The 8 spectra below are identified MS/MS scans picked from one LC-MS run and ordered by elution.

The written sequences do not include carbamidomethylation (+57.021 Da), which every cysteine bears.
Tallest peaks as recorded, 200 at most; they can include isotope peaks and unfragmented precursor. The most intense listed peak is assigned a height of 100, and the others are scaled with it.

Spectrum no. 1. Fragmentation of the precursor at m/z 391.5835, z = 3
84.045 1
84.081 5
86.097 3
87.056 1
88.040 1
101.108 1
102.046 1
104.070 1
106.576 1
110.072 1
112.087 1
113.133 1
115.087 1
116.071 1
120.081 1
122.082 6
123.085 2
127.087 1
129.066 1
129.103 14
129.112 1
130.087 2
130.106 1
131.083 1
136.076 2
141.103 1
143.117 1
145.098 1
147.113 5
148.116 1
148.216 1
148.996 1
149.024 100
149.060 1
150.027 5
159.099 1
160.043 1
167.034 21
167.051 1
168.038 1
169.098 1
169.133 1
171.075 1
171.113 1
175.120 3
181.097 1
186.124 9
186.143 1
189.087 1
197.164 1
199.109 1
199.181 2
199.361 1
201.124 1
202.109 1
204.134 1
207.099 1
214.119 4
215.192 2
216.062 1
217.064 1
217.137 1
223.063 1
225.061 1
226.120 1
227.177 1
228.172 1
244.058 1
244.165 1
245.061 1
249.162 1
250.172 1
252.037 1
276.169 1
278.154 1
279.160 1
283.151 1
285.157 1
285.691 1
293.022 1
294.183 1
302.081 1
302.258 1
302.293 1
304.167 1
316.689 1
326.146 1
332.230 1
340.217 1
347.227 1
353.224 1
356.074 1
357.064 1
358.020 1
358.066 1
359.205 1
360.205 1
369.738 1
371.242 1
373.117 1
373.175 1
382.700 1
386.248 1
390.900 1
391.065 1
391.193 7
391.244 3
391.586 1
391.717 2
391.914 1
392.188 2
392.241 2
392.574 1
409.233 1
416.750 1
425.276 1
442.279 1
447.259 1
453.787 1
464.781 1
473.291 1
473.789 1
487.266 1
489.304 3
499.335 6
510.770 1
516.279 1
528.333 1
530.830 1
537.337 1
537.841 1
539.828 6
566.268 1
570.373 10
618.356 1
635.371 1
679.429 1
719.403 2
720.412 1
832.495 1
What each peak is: 147.113 (y(1)); 204.134 (y(2)); 332.230 (y(3)); 447.259 (y(4)); 316.689 (y(6)²⁺); 719.403 (y(7)); 360.205 (y(7)²⁺); 832.495 (y(8)); 416.750 (y(8)²⁺); 473.291 (y(9)²⁺); 537.337 (y(10)²⁺); 228.172 (b(2)); 129.103 (y(1)-H2O); 130.087 (y(1)-NH3); 186.124 (y(2)-H2O); 464.781 (y(9)-NH3²⁺); 528.333 (y(10)-H2O²⁺); 391.586 (p³⁺); 84.081 (immonium K-NH3); 86.097 (immonium L/I); 88.040 (immonium D); 101.108 (immonium K); 130.106 (y(1)-H2O M+1); 148.116 (y(1) M+1); 473.789 (y(9)²⁺ M+1); 537.841 (y(10)²⁺ M+1); 720.412 (y(7) M+1)
Peptide matches:
#1 VKIISGKDKGK (confidence 90%)
Formula: C52H97N15O15

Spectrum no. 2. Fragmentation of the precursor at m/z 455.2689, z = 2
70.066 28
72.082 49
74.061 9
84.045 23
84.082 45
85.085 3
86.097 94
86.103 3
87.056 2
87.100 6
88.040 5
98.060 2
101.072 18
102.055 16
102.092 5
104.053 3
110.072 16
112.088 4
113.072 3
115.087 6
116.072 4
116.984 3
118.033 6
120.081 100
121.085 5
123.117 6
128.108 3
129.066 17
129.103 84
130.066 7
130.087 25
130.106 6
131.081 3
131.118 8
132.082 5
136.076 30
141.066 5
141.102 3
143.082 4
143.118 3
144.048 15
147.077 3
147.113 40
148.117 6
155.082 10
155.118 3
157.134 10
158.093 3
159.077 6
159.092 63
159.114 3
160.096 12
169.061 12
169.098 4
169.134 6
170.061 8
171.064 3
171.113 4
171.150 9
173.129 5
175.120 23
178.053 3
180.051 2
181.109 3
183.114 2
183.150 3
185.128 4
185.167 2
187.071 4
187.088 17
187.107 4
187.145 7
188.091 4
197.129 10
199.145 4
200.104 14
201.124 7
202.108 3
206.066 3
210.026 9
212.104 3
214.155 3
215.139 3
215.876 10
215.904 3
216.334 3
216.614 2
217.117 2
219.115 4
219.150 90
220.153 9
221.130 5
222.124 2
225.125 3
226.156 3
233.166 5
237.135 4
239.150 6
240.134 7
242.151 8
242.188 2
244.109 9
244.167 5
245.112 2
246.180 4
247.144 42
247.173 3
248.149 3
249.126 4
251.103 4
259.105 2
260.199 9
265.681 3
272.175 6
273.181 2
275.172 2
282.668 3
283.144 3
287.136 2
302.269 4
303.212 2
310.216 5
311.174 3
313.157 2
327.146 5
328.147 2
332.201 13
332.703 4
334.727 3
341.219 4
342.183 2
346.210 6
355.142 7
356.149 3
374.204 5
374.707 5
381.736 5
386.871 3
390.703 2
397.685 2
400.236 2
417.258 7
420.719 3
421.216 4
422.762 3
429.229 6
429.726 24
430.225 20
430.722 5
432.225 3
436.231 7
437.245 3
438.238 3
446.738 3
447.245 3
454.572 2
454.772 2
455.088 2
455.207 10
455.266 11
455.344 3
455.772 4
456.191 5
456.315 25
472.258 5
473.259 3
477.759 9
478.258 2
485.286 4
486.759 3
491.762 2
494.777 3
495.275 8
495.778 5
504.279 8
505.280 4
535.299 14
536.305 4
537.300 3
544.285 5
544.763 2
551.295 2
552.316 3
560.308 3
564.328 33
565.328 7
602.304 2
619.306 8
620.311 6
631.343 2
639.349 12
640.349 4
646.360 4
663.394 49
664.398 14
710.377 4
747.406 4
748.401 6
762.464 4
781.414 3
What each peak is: 147.113 (y(1)); 303.212 (y(2)); 417.258 (y(3)); 564.328 (y(4)); 282.668 (y(4)²⁺); 663.394 (y(5)); 332.201 (y(5)²⁺); 762.464 (y(6)); 381.736 (y(6)²⁺); 247.144 (b(2)); 346.210 (b(3)); 129.103 (y(1)-H2O); 130.087 (y(1)-NH3); 219.150 (a(2)); 455.266 (p²⁺); 72.082 (immonium V); 84.082 (immonium K-NH3); 87.056 (immonium N); 112.088 (immonium R-NH3); 120.081 (immonium F); 85.085 (immonium K-NH3 M+1); 121.085 (immonium F M+1); 130.106 (y(1)-H2O M+1); 148.117 (y(1) M+1); 220.153 (a(2) M+1); 248.149 (b(2) M+1); 332.703 (y(5)²⁺ M+1); 455.772 (p²⁺ M+1); 565.328 (y(4) M+1); 664.398 (y(5) M+1)
Peptide matches:
#1 FVVFNRK (confidence 99%)
Formula: C44H68N12O9

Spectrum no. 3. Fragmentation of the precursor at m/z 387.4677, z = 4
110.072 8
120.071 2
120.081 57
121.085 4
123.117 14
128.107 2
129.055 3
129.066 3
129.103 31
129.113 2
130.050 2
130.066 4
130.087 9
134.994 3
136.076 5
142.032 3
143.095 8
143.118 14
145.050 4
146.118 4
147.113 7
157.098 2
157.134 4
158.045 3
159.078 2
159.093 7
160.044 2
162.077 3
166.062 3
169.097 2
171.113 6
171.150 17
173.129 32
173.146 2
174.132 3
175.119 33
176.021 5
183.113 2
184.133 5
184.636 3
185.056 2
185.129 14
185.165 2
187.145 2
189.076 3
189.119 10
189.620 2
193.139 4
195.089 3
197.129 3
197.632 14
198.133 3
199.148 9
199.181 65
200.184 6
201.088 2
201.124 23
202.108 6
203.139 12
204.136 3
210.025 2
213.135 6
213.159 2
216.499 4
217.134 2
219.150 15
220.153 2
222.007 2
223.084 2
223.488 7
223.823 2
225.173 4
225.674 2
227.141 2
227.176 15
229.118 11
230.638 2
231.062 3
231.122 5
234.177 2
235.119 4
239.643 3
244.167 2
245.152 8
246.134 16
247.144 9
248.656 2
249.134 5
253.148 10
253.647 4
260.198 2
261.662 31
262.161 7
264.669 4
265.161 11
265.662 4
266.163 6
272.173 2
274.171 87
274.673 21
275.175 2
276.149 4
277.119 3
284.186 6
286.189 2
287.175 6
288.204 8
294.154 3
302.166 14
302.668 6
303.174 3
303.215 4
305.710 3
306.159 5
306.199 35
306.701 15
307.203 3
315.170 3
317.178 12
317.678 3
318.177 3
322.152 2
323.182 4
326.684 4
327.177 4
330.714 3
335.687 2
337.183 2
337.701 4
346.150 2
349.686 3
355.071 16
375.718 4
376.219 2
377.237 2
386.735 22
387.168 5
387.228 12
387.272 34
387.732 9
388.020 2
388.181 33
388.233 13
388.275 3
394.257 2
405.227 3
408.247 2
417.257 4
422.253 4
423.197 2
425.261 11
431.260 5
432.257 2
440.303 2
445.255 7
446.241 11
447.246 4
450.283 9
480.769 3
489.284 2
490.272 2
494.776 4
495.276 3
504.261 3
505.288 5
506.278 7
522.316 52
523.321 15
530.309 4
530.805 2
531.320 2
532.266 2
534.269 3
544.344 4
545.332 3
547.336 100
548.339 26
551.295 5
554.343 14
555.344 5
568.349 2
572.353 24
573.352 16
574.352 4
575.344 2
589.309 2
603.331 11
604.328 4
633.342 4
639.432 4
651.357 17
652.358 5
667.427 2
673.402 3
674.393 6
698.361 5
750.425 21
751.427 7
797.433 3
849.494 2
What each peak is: 175.119 (y(1)); 288.204 (y(2)); 425.261 (y(3)); 213.135 (y(3)²⁺); 522.316 (y(4)); 261.662 (y(4)²⁺); 651.357 (y(5)); 750.425 (y(6)); 375.718 (y(6)²⁺); 849.494 (y(7)); 323.182 (b(3)); 422.253 (b(4)); 551.295 (b(5)); 276.149 (b(5)²⁺); 698.361 (b(6)); 349.686 (b(6)²⁺); 797.433 (b(7)); 505.288 (y(4)-NH3); 253.148 (y(4)-NH3²⁺); 633.342 (y(5)-H2O); 317.178 (y(5)-H2O²⁺); 490.272 (y(8)-NH3²⁺); 249.134 (b(2)-NH3); 306.159 (b(3)-NH3); 405.227 (b(4)-NH3); 534.269 (b(5)-NH3); 394.257 (a(4)); 294.154 (internal HGV); 423.197 (internal HGVE); 110.072 (immonium H); 120.081 (immonium F); 129.113 (immonium R); 121.085 (immonium F M+1); 253.647 (y(4)-NH3²⁺ M+1); 262.161 (y(4)²⁺ M+1); 317.678 (y(5)-H2O²⁺ M+1); 376.219 (y(6)²⁺ M+1); 523.321 (y(4) M+1); 652.358 (y(5) M+1); 751.427 (y(6) M+1)
Peptide matches:
#1 KHGVEFVVEPHLR (confidence 99%)
Formula: C71H111N21O18

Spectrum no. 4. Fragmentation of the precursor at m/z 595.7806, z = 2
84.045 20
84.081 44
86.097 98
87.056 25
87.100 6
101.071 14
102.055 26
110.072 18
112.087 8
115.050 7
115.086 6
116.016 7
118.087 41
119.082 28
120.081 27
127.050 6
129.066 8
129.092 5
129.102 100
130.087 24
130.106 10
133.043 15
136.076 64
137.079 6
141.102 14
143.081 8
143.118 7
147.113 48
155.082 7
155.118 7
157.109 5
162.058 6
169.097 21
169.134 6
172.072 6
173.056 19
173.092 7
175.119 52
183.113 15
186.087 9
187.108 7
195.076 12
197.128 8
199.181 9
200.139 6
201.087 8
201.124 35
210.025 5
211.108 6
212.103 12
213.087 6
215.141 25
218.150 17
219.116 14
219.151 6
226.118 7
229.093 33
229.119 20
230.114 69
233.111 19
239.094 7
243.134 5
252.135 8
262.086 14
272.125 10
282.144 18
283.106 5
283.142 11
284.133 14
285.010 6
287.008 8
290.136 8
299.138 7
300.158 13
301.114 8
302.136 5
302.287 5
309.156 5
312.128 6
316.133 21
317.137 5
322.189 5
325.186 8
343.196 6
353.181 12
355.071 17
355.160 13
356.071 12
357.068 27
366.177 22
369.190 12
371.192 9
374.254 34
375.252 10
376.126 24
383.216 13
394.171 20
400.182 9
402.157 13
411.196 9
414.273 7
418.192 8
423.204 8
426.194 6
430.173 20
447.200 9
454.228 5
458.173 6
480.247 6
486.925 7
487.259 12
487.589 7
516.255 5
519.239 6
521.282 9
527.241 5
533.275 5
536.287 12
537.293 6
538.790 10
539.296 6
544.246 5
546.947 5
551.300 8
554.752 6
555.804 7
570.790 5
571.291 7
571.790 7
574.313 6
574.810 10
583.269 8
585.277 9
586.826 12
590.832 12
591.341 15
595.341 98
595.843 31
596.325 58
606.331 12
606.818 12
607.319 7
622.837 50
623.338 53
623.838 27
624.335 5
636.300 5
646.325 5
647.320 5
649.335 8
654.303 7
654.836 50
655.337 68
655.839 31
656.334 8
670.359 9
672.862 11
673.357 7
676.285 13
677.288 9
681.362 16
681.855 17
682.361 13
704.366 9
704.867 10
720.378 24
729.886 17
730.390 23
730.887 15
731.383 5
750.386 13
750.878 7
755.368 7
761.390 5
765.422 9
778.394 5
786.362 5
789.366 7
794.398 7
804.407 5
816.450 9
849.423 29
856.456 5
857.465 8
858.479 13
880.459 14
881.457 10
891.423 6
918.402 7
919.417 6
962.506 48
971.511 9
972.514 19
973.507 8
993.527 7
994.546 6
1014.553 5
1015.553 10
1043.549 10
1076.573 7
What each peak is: 118.087 (y(1)); 233.111 (y(2)); 290.136 (y(3)); 418.192 (y(4)); 519.239 (y(5)); 891.423 (y(9)); 229.119 (b(2)); 300.158 (b(3)); 371.192 (b(4)); 272.125 (y(3)-H2O); 400.182 (y(4)-H2O); 211.108 (b(2)-H2O); 282.144 (b(3)-H2O); 353.181 (b(4)-H2O); 583.269 (b(6)-H2O); 654.303 (b(7)-H2O); 755.368 (b(8)-H2O); 102.055 (a(1)); 201.124 (a(2)); 84.045 (immonium E-H2O); 101.071 (immonium Q)
Peptide matches:
#1 EVAAETATQGDV (confidence 90%)
Formula: C48H79N13O22
Probable co-eluting peptide: TQLEAQFAQR (2+), giving 175.119 (y(1)); 230.114 (b(2)); 343.196 (b(3)); 521.282 (y(4)); 720.378 (y(6)); 849.423 (y(7)); 962.506 (y(8))

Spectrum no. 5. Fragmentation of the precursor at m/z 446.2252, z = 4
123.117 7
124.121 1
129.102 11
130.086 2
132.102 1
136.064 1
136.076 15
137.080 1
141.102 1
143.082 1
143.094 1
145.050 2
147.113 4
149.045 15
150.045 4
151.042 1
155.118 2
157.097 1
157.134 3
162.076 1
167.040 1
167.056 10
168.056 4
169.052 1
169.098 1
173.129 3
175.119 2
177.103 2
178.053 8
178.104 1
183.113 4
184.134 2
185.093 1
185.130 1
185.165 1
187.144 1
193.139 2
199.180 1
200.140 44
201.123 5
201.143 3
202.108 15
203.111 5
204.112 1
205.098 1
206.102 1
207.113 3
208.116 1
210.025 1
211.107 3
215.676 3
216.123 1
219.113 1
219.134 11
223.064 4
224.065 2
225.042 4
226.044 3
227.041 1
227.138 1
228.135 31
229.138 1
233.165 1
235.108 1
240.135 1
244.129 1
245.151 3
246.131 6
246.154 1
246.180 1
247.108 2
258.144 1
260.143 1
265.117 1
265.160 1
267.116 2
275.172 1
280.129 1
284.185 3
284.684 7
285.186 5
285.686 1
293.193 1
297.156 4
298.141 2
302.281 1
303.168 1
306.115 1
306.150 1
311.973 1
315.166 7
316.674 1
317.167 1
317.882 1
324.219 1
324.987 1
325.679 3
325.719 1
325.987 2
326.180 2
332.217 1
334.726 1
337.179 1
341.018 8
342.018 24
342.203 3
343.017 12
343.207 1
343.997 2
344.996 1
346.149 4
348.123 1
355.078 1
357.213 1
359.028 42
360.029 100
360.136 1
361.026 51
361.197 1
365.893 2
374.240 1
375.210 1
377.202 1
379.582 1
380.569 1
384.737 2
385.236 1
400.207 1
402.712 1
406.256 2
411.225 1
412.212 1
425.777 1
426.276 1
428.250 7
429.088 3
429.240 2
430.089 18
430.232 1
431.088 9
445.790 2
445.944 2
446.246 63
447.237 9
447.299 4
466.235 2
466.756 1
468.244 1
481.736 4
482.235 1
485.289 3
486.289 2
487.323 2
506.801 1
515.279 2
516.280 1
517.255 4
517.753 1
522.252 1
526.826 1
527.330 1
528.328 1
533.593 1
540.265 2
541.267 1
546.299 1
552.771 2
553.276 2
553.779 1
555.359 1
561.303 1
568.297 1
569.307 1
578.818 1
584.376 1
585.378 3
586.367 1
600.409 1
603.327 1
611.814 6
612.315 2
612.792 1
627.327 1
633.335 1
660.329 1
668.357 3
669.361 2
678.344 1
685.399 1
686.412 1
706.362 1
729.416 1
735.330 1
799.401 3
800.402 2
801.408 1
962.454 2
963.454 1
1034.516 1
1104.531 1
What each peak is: 147.113 (y(1)); 377.202 (y(3)); 540.265 (y(4)); 668.357 (y(5)); 799.401 (y(6)); 400.207 (y(6)²⁺); 962.454 (y(7)); 481.736 (y(7)²⁺); 517.255 (y(8)²⁺); 1104.531 (y(9)); 552.771 (y(9)²⁺); 735.330 (y(12)²⁺); 185.130 (b(2)); 428.250 (b(4)); 515.279 (b(5)); 258.144 (b(5)²⁺); 678.344 (b(6)); 129.102 (y(1)-H2O); 130.086 (y(1)-NH3); 522.252 (y(4)-H2O); 325.679 (y(5)-H2O²⁺); 411.225 (b(4)-NH3); 660.329 (b(6)-H2O); 157.134 (a(2)); 136.076 (immonium Y); 137.080 (immonium Y M+1); 326.180 (y(5)-H2O²⁺ M+1); 482.235 (y(7)²⁺ M+1); 516.280 (b(5) M+1); 517.753 (y(8)²⁺ M+1); 541.267 (y(4) M+1); 553.276 (y(9)²⁺ M+1); 553.779 (y(9)²⁺ M+2); 669.361 (y(5) M+1); 800.402 (y(6) M+1); 801.408 (y(6) M+2); 963.454 (y(7) M+1)
Peptide matches:
#1 ALKDSYAAYMKYTEK (confidence 90%)
Formula: C81H124N18O25S

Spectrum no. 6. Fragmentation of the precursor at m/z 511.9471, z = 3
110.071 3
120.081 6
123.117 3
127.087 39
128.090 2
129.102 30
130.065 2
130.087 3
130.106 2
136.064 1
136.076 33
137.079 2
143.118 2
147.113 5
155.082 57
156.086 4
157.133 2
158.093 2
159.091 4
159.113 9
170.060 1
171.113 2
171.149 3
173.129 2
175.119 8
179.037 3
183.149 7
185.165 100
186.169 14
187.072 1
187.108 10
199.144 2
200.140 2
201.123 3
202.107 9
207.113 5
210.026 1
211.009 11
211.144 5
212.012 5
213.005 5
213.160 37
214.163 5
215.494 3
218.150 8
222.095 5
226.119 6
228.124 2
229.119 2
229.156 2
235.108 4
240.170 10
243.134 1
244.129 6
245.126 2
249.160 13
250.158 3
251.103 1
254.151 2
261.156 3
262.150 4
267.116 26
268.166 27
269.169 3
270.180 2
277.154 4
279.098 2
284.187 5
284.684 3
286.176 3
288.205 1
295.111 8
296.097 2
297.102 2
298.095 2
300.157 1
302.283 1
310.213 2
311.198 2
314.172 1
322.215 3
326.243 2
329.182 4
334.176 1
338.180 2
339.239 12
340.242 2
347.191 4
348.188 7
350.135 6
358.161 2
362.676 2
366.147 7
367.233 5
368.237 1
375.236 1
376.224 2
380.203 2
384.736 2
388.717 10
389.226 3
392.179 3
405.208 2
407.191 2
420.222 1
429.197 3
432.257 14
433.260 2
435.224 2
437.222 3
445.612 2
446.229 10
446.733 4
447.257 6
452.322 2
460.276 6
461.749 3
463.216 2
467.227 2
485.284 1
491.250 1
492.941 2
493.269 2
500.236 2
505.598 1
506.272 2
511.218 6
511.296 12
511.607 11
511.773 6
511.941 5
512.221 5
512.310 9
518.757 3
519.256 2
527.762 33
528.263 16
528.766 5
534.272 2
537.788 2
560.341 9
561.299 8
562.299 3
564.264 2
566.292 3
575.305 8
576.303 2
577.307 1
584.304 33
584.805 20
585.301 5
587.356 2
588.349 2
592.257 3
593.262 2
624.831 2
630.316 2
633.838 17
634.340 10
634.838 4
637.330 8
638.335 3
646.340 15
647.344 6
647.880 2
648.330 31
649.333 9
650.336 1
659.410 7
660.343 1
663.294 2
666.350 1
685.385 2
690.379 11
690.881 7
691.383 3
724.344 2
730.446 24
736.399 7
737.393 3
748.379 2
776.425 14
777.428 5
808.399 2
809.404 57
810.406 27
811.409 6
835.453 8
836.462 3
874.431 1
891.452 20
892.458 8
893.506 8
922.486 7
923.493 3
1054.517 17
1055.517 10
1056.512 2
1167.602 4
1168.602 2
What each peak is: 175.119 (y(1)); 262.150 (y(2)); 375.236 (y(3)); 432.257 (y(4)); 561.299 (y(5)); 648.330 (y(6)); 776.425 (y(7)); 388.717 (y(7)²⁺); 891.452 (y(8)); 446.229 (y(8)²⁺); 1054.517 (y(9)); 527.762 (y(9)²⁺); 1167.602 (y(10)); 584.304 (y(10)²⁺); 633.838 (y(11)²⁺); 690.379 (y(12)²⁺); 492.941 (y(13)³⁺); 155.082 (b(2)); 268.166 (b(3)); 367.233 (b(4)); 158.093 (y(1)-NH3); 245.126 (y(2)-NH3); 630.316 (y(6)-H2O); 380.203 (y(7)-NH3²⁺); 874.431 (y(8)-NH3); 437.222 (y(8)-H2O²⁺); 518.757 (y(9)-H2O²⁺); 575.305 (y(10)-H2O²⁺); 624.831 (y(11)-H2O²⁺); 250.158 (b(3)-H2O); 127.087 (a(2)); 240.170 (a(3)); 339.239 (a(4)); 506.272 (p-NH3³⁺); 143.118 (internal GI-CO); 171.113 (internal GI); 173.129 (internal IS-CO); 183.149 (internal PL-CO); 185.165 (internal LV-CO); 187.072 (internal EG); 201.123 (internal IS); 211.144 (internal PL); 213.160 (internal LV); 244.129 (internal DK); 249.160 (internal IY-CO); 251.103 (internal YD-CO); 277.154 (internal IY); 279.098 (internal YD); 300.157 (internal EGI); 310.213 (internal PLV); 326.243 (internal LVI); 376.224 (internal VIY); 392.179 (internal IYD); 407.191 (internal YDK); 491.250 (internal VIYD); 136.076 (immonium Y); 128.090 (a(2) M+1); 137.079 (immonium Y M+1); 156.086 (b(2) M+1); 186.169 (internal LV-CO M+1); 214.163 (internal LV M+1); 269.169 (b(3) M+1); 340.242 (a(4) M+1); 368.237 (b(4) M+1); 433.260 (y(4) M+1); 446.733 (y(8)²⁺ M+1); 519.256 (y(9)-H2O²⁺ M+1); 528.263 (y(9)²⁺ M+1); 528.766 (y(9)²⁺ M+2); 562.299 (y(5) M+1); 584.805 (y(10)²⁺ M+1); 634.340 (y(11)²⁺ M+1); 634.838 (y(11)²⁺ M+2); 649.333 (y(6) M+1); 650.336 (y(6) M+2); 690.881 (y(12)²⁺ M+1); 691.383 (y(12)²⁺ M+2); 777.428 (y(7) M+1); 892.458 (y(8) M+1); 1055.517 (y(9) M+1); 1056.512 (y(9) M+2); 1168.602 (y(10) M+1)
Peptide matches:
#1 GPLVIYDKSEGISR (confidence 99%)
Formula: C68H112N18O22
Probable co-eluting peptide: MYAVIVSGGK (2+), giving 147.113 (y(1)); 261.156 (y(3)); 295.111 (b(2)); 348.188 (y(4)); 366.147 (b(3)); 447.257 (y(5)); 560.341 (y(6)); 659.410 (y(7)); 730.446 (y(8)); 893.506 (y(9))

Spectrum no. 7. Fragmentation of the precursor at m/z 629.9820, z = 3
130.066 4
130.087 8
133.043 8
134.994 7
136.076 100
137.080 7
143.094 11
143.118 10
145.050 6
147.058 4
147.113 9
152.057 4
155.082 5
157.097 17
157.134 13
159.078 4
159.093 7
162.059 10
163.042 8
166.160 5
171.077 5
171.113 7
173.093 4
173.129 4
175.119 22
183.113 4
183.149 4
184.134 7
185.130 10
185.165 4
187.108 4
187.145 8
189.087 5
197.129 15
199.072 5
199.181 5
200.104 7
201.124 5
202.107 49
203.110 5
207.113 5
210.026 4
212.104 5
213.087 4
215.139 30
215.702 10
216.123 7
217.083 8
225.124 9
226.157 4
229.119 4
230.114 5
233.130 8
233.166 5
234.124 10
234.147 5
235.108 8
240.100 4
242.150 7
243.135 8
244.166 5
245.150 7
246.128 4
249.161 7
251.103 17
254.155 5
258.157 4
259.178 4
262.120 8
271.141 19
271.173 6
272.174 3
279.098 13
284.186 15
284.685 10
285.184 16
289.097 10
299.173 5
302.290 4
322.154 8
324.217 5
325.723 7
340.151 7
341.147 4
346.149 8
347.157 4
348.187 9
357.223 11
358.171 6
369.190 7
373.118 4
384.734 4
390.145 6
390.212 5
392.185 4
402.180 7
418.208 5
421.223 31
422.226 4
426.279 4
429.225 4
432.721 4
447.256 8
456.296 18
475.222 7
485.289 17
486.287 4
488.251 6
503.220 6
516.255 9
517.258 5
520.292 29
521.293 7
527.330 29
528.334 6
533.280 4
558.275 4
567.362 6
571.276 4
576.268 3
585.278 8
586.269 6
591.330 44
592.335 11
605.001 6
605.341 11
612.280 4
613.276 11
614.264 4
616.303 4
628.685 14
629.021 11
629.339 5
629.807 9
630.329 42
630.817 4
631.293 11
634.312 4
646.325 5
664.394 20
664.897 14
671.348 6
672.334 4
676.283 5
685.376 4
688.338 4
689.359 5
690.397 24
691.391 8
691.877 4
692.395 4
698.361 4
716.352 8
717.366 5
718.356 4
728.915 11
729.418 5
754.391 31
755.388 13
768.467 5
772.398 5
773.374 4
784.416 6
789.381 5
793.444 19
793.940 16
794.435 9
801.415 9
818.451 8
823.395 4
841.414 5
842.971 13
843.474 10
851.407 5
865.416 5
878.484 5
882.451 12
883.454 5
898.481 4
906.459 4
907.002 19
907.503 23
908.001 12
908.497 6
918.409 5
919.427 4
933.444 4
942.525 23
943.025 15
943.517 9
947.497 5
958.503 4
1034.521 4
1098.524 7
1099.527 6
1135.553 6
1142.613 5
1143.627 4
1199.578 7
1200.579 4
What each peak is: 175.119 (y(1)); 322.154 (y(2)); 421.223 (y(3)); 520.292 (y(4)); 591.330 (y(5)); 754.391 (y(6)); 882.451 (y(7)); 1098.524 (y(9)); 1199.578 (y(10)); 157.097 (b(2)); 271.141 (b(3)); 418.208 (b(4)); 689.359 (b(7)); 258.157 (y(2)-CH4SO); 357.223 (y(3)-CH4SO); 456.296 (y(4)-CH4SO); 527.330 (y(5)-CH4SO); 690.397 (y(6)-CH4SO); 369.190 (y(6)-NH3²⁺); 818.451 (y(7)-CH4SO); 947.497 (y(8)-CH4SO); 1034.521 (y(9)-CH4SO); 671.348 (b(7)-H2O); 672.334 (b(7)-NH3); 772.398 (b(8)-H2O); 390.212 (a(4)); 136.076 (immonium Y); 137.080 (immonium Y M+1); 422.226 (y(3) M+1); 521.293 (y(4) M+1); 528.334 (y(5)-CH4SO M+1); 592.335 (y(5) M+1); 755.388 (y(6) M+1); 883.454 (y(7) M+1); 1099.527 (y(9) M+1); 1200.579 (y(10) M+1)
Peptide matches:
#1 GVNFGTLTSEQYAVVM(ox)R (confidence 99%)
Formula: C82H130N22O27S

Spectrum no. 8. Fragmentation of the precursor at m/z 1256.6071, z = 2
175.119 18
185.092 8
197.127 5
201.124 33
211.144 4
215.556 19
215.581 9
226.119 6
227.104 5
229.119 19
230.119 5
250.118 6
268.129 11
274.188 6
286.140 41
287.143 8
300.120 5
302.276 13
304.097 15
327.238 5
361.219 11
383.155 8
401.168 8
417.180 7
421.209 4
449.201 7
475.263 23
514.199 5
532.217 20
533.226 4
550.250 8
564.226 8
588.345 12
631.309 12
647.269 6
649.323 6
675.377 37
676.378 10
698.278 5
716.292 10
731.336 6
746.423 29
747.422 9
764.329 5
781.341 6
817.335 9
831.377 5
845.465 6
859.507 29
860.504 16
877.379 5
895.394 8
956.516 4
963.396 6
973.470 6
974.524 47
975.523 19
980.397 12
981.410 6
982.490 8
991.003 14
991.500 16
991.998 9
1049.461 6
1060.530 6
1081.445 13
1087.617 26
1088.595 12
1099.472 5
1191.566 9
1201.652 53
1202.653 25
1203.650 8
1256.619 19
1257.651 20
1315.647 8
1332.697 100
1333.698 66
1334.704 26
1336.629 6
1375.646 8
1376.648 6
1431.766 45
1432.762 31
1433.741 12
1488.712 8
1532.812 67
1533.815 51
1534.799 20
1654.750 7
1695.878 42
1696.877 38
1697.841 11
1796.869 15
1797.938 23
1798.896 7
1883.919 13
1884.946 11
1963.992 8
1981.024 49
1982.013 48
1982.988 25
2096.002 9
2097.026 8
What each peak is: 175.119 (y(1)); 274.188 (y(2)); 361.219 (y(3)); 475.263 (y(4)); 588.345 (y(5)); 675.377 (y(6)); 746.423 (y(7)); 859.507 (y(8)); 974.524 (y(9)); 1087.617 (y(10)); 1201.652 (y(11)); 1332.697 (y(12)); 1431.766 (y(13)); 1532.812 (y(14)); 1695.878 (y(15)); 1981.024 (y(18)); 991.003 (y(18)²⁺); 2096.002 (y(19)); 229.119 (b(2)); 286.140 (b(3)); 417.180 (b(4)); 532.217 (b(5)); 716.292 (b(7)); 817.335 (b(8)); 980.397 (b(9)); 1081.445 (b(10)); 956.516 (y(9)-H2O); 1315.647 (y(12)-NH3); 1963.992 (y(18)-NH3); 982.490 (y(18)-NH3²⁺); 268.129 (b(3)-H2O); 514.199 (b(5)-H2O); 698.278 (b(7)-H2O); 201.124 (a(2)); 185.092 (internal PS); 300.120 (internal DPS); 304.097 (internal GMD); 401.168 (internal DPST); 449.201 (internal PSTY); 550.250 (internal PSTYT); 649.323 (internal PSTYTV); 287.143 (b(3) M+1); 676.378 (y(6) M+1); 747.422 (y(7) M+1); 860.504 (y(8) M+1); 975.523 (y(9) M+1); 991.500 (y(18)²⁺ M+1); 991.998 (y(18)²⁺ M+2); 1202.653 (y(11) M+1); 1203.650 (y(11) M+2); 1333.698 (y(12) M+1); 1334.704 (y(12) M+2); 1432.762 (y(13) M+1); 1533.815 (y(14) M+1); 1696.877 (y(15) M+1); 1982.013 (y(18) M+1)
Peptide matches:
#1 DLGMDPSTYTVMNLDLASLNSVR (confidence 99%)
Formula: C106H174N28O38S2

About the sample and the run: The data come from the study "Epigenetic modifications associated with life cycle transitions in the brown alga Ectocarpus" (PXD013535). Sample source (organism): Ectocarpus siliculosus. Recorded for this sample: strain: Ec32; material: histones from isolated nuclei; extract: acid-extracted histones, SDS-PAGE gel band, protease digest. The proteins had been digested by trypsin. Fragmentation by HCD; spectra measured on Q Exactive HF-X.